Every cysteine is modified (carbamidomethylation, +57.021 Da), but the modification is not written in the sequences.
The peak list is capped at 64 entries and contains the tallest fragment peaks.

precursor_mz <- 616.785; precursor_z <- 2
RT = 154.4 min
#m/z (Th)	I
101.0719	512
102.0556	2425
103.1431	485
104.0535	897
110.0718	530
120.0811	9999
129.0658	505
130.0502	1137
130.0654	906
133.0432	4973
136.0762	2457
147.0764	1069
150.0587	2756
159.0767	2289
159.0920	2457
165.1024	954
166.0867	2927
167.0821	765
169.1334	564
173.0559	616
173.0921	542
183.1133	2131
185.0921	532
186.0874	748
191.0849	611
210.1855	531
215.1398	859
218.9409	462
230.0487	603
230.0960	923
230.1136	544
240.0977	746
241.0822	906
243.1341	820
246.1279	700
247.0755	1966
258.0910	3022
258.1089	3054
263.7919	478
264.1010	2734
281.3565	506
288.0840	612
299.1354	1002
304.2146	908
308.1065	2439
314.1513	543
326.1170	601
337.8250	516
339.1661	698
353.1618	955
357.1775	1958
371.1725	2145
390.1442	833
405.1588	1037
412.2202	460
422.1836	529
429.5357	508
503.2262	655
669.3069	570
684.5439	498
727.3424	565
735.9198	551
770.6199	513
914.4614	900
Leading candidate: QEVPSWLENM
Est. probability: 99%
Theoretical neutral mass: 1231.5543 Da
Share of listed intensity explained: 31%
Bonds covered: 5 of 9
Cleavage: one end was not made by the enzyme
Order taken from the database: Q1-E2, P4-W6, L7-E8
What each peak is:
150.0587: y1
264.1010: y2
258.1089: b2
357.1775: b3
727.3424: b6
247.0755: y2-NH3
240.0977: b2-H2O
241.0822: b2-NH3
339.1661: b3-H2O
101.0719: a1
230.1136: a2
353.1618: int PSW-H2O
371.1725: int PSW
102.0556: imm E
104.0535: imm M
159.0920: imm W

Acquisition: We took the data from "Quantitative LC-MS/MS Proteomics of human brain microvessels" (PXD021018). The sample material stems from Homo sapiens. Cleavage enzyme: trypsin. Note that the data were acquired on Q Exactive HF with HCD fragmentation.